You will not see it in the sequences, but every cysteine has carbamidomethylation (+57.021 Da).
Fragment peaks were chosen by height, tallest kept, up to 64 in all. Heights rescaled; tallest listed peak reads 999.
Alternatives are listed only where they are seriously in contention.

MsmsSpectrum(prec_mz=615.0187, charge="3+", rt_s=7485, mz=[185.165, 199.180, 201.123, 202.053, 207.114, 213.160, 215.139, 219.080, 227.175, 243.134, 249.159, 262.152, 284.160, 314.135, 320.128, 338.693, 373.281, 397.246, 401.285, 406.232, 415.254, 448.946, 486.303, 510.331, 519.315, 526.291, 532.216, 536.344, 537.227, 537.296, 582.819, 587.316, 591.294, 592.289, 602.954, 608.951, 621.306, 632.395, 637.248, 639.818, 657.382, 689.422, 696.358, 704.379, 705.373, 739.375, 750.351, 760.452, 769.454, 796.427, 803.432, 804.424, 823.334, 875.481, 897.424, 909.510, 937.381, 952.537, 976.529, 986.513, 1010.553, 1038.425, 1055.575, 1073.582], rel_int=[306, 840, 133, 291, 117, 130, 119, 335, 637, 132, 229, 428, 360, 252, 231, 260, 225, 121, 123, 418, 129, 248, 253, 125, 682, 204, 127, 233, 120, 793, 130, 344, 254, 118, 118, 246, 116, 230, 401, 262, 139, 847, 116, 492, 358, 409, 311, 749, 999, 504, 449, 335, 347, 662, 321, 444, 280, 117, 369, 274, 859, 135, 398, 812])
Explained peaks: 406.232: y4, 519.315: y5 +L, 632.395: y6 +I, 689.422: y7 +G, 760.452: y8 +A, 875.481: y9 +D, 976.529: y10 +T, 1073.582: y11 +P, 537.296: y11^2, 227.175: b2 +IL, 1055.575: y11-H2O, 510.331: b5-H2O, 199.180: a2, 314.135: internal PTD, 415.254: internal LLST
Best candidate: ILLSTLEPTDAGILGTTK
How sure: firm, 99%
PTMs: none
Calculated mass: 1842.0350 Da
Precursor error: -0.4 ppm
Explained intensity: 37%
Backbone bonds with an ion: 9 of 17
Protein match: Melanoma-associated antigen D2 (MAGED2, Q9UNF1)
Location: 347-364
Precursor neutral mass: 1842.034 Da
Order taken from the database: L3-E7, G15-K18

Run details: The sample was obtained from Homo sapiens. Recorded for this sample: run type: fraction series; material: cell lysate tryptic digest; method: 2D SCX-RP UHPLC-MS/MS, long gradients; fraction: SCX 20 mM salt step. Note that fragmentation was by HCD.